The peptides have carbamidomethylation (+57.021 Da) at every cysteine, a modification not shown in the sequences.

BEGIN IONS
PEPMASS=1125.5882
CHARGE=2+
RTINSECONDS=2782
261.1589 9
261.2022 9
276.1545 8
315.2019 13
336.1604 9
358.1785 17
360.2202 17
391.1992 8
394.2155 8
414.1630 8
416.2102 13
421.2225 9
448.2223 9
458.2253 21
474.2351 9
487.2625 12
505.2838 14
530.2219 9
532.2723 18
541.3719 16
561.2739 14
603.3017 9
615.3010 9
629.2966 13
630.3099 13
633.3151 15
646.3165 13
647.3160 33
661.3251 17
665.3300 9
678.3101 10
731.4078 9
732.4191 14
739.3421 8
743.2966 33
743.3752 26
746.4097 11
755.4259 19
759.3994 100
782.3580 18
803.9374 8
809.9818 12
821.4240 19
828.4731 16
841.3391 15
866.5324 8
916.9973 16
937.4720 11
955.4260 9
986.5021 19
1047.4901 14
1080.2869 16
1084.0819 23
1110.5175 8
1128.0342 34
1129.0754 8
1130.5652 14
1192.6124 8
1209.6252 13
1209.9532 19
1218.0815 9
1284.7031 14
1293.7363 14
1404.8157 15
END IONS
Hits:
1) GVDFINIPTTLLSM[Oxidation]VDASVGGK, very likely, 90%
Precursor error: +0.2 ppm
Matched intensity: 23%
Bonds covered: 8 of 21
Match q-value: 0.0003
Peak annotations: 261.1589 [y3+] | 360.2202 [y4+] | 532.2723 [b5+] | 615.3010 [y7-H2O+] | 629.2966 [b6-NH3+] | 633.3151 [y7+] | 646.3165 [b6+] | 731.4078 [a7+] | 759.3994 [b7+] | 1192.6124 [y12+] | 1284.7031 [b12+]

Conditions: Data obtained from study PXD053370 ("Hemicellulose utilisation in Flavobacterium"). Sample: Flavobacterium sp. F52. Enzyme: trypsin. These spectra were measured on Orbitrap Fusion.